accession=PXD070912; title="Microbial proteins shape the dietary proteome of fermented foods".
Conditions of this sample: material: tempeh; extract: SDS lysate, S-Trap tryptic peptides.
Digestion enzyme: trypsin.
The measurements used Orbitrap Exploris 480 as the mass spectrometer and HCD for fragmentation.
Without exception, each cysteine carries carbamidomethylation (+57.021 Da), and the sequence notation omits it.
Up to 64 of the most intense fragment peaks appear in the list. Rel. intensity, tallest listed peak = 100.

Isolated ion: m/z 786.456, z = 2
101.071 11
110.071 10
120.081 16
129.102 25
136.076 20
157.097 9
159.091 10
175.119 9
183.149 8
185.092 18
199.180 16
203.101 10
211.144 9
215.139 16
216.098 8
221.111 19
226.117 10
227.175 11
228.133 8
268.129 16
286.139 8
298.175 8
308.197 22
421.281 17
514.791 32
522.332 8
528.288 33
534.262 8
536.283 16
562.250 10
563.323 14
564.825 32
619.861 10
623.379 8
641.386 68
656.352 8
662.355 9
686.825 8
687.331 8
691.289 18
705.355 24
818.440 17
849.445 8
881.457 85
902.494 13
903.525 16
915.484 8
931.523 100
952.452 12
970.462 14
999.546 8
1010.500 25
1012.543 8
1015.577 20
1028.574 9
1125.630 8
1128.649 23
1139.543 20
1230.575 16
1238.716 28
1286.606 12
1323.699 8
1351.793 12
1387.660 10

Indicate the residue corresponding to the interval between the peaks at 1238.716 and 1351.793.
Subtraction gives 113.077, which matches the residue mass of leucine or isoleucine (L/I) (113.084).

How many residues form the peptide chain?
Length: 15 residues.

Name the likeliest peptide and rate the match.
ILGGKADYLPPILTT
Confidence: 99%
Lower-ranked matches: -

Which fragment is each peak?
136.08	imm Y
199.18	a2
203.10	y2-H2O
221.11	y2
227.18	b2
228.13	int LGG
308.20	int LPP
421.28	int LPPI
514.79	b10++
563.32	b11++
619.86	b12++
623.38	y6-H2O
641.39	y6
818.44	b8
903.53	a9
931.52	b9
1028.57	b10
1125.63	b11
1238.72	b12
1351.79	b13

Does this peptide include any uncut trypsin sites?
The number of missed sites is 1: after K5.

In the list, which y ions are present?
y2 and y6.

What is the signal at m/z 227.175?
That peak, m/z 227.175, is b2: the first 2 residues (IL), charge 1+.

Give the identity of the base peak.
Peak at m/z 931.523, assigned b9: the first 9 residues (ILGGKADYL), charge 1+.